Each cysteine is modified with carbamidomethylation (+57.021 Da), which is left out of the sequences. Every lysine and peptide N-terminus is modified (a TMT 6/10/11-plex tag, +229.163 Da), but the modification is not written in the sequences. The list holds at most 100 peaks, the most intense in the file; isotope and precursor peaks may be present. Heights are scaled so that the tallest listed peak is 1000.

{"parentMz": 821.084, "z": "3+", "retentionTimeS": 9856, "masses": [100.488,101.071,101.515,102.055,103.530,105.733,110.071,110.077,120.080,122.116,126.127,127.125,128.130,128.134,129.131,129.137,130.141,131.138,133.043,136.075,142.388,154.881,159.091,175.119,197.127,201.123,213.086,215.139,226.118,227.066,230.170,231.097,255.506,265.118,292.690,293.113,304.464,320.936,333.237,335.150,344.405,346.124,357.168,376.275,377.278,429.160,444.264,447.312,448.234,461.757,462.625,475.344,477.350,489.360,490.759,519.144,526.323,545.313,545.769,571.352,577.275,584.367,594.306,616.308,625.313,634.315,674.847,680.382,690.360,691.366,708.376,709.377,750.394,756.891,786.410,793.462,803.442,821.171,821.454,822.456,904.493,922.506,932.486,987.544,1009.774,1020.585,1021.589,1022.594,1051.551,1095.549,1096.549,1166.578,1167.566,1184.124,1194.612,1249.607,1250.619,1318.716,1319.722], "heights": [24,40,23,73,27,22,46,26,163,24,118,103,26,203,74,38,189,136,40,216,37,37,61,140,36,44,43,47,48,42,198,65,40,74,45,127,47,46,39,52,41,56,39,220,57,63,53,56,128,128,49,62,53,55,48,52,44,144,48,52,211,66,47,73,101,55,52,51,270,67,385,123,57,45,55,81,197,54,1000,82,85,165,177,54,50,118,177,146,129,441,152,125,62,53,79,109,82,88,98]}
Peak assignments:
* 175.12 = y1
* 335.15 = y2
* 448.23 = y3
* 577.28 = y4
* 690.36 = y5
* 803.44 = y6
* 932.49 = y7
* 1095.55 = y8
* 1194.61 = y9
* 444.26 = b2
* 545.31 = b3
* 708.38 = b4
* 922.51 = b6
* 1051.55 = b7
* 1166.58 = b8
* 786.41 = y6-17
* 904.49 = b6-18
* 1249.61 = b9-18
* 680.38 = a4
* 197.13 = int(LT-18)
* 201.12 = int(VT)
* 213.09 = int(TE-18)
* 215.14 = int(LT)
* 231.10 = int(TE)
* 265.12 = int(TY)
* 293.11 = int(YE)
* 346.12 = int(TED)
* 102.06 = immonium E
* 133.04 = immonium C(cam)
* 136.08 = immonium Y
* 230.17 = intact tag
* 126.13 = reporter
* 127.13 = reporter
* 128.13 = reporter
* 128.13 = reporter
* 129.13 = reporter
* 129.14 = reporter
* 130.14 = reporter
* 131.14 = reporter
* 691.37 = y5 iso1
* 709.38 = b4 iso1
* 1096.55 = y8 iso1
* 1250.62 = b9-18 iso1
Ranked matches:
- DVTYLTEDTVYEILELCR | very strong, 99%
Mods: only the fixed ones
Molecular formula: C106[13C]4H174N23[15N]O37S
Calculated monoisotopic mass: 2460.2297 Da
Share of listed intensity explained: 54%
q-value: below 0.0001
Source protein: Ubiquitin-protein ligase E3A (UBE3A, A0ABI7XAC8)
Position in protein: 169-186
Measured neutral mass: 2460.230 Da

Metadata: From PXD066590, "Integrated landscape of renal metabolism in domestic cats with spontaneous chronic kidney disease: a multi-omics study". The sample material stems from Felis catus. Sample details: material: kidney cortex. Protease used: trypsin. Note that the instrument was Orbitrap Fusion Lumos.